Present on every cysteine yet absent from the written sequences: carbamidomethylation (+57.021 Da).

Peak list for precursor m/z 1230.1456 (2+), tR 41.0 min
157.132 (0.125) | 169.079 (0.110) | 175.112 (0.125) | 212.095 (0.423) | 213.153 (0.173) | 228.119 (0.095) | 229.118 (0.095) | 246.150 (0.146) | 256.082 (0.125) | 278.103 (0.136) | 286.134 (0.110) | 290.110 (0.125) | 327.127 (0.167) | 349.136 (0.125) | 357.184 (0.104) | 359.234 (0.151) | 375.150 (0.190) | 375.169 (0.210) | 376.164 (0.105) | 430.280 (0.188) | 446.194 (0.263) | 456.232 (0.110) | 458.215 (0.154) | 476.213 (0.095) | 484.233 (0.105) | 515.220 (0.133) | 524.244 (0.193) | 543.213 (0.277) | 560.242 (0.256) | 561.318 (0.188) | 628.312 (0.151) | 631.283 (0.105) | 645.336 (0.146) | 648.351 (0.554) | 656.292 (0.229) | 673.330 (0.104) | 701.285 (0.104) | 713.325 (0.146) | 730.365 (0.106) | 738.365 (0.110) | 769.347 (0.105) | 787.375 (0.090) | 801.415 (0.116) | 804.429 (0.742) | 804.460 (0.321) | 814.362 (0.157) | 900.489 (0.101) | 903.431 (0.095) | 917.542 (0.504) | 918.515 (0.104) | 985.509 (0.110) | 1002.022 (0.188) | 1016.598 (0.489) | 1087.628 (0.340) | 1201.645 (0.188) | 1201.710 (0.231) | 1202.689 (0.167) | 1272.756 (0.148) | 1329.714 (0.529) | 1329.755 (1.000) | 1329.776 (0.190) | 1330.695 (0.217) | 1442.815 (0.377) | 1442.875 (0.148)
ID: ALDGTPNYANLGANAVLGVSMALAR
How sure: very strong, 99%
Modified residues: none; Chemical formula: C106H175N31O34S; Share of listed intensity explained: 38%; Bonds covered: 12 of 24; From protein: Enolase (eno, P48285); Taxon: Helicobacter pylori; Measured neutral mass: 2458.277 Da; Residues whose order the peaks leave open: A1-G4, P6-A9, G12-N14, V16-L17, G18-V19, L23-R25
Identified fragments: a2+ (157.132), b4+ (357.184), y3+ (359.234), int(PNY) (375.169), y4+ (430.280), b5+ (458.215), int(TPNY) (476.213), int(PNYAN) (560.242), y5+ (561.318), y6+ (648.351), int(PNYANL) (673.330), y8+ (804.429), b8-H2O+ (814.362), y9-NH3+ (900.489), b9+ (903.431), y10+ (1016.598), y11+ (1087.628), y14+ (1329.714), y15+ (1442.815)

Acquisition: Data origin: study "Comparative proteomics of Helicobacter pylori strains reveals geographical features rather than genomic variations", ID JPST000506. Recorded for this sample: organism: Helicobacter pylori. The digest was prepared with trypsin.